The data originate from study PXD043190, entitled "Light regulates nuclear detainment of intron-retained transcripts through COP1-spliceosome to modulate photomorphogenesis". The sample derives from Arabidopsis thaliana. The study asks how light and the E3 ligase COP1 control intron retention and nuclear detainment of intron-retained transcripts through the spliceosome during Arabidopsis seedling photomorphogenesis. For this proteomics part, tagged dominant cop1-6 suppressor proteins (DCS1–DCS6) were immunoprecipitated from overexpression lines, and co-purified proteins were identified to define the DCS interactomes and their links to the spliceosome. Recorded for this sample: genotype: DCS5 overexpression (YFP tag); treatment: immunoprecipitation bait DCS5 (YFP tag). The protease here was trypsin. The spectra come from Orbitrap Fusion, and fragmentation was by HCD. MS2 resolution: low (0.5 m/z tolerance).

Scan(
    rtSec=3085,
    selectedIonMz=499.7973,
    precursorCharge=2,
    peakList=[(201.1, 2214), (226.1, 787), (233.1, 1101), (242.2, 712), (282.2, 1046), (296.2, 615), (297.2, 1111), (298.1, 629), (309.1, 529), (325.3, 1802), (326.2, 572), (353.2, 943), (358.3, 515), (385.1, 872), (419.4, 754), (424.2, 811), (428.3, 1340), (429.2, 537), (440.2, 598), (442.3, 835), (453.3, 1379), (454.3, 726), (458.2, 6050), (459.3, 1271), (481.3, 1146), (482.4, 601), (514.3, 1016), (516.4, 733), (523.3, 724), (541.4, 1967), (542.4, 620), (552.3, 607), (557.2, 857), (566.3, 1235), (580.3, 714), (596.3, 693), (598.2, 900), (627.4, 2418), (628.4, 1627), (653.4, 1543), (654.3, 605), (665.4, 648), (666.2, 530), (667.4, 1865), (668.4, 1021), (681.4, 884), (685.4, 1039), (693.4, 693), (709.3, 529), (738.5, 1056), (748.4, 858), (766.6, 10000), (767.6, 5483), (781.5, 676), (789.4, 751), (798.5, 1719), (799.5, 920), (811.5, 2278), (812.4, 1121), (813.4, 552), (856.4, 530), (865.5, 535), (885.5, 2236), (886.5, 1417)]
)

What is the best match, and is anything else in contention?
ISLKVPAGVD
Confidence: 99%
Could also be: none

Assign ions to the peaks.
* 233.1 = y2 +VD
* 458.2 = y5 +PAG
* 557.2 = y6 +V
* 685.4 = y7 +K
* 798.5 = y8 +L
* 885.5 = y9 +S
* 201.1 = b2 +IS
* 442.3 = b4 +LK
* 541.4 = b5 +V
* 766.6 = b8 +PAG
* 865.5 = b9 +V
* 440.2 = y5-H2O
* 667.4 = y7-H2O
* 781.5 = y8-NH3
* 296.2 = b3-H2O
* 424.2 = b4-H2O
* 523.3 = b5-H2O
* 738.5 = a8
* 459.3 = y5 isotope
* 542.4 = b5 isotope
* 767.6 = b8 isotope
* 799.5 = y8 isotope
* 886.5 = y9 isotope

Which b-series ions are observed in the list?
b2, b4, b5, b8 and b9.

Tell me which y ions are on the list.
y2, y5, y6, y7, y8 and y9.

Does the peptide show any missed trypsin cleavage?
Yes: after K4 (1 in all).

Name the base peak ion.
m/z 766.6, ion b8, the first 8 residues (ISLKVPAG), charge 1+.